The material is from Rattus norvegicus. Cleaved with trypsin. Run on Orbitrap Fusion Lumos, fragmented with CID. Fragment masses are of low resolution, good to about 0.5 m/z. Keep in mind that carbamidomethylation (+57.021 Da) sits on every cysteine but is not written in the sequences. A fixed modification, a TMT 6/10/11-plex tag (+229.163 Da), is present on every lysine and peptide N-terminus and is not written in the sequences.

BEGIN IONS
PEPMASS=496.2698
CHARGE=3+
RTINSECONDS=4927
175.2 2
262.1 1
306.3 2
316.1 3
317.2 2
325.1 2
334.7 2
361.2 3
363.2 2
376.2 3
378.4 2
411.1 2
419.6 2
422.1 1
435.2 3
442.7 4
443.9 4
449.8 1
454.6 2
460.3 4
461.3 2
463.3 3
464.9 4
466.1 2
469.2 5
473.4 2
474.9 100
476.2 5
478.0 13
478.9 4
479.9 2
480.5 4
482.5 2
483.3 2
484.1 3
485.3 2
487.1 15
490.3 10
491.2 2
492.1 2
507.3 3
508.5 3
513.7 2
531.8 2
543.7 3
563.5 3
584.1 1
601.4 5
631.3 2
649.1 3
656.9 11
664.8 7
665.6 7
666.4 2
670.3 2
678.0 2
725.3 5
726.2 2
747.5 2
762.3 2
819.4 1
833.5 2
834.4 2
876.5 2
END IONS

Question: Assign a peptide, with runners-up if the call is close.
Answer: NM(ox)ASLGGHIVSR (99%)

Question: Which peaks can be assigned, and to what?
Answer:
175.2,y1
316.1,a1
334.7,y6^2+
361.2,y3
363.2,y7^2+
507.3,b8^2+
631.3,b4-18
649.1,b4
656.9,b11^2+
725.3,y7
726.2,y7 iso1
762.3,b5
876.5,b7

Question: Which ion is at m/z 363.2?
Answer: Peak at m/z 363.2, assigned y7^2+: the last 7 residues (GGHIVSR), charge 2+.

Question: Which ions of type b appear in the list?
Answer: b4, b5, b7, b8 and b11.

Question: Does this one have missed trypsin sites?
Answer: No missed sites.

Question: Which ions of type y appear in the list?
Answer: y1, y3, y6 and y7.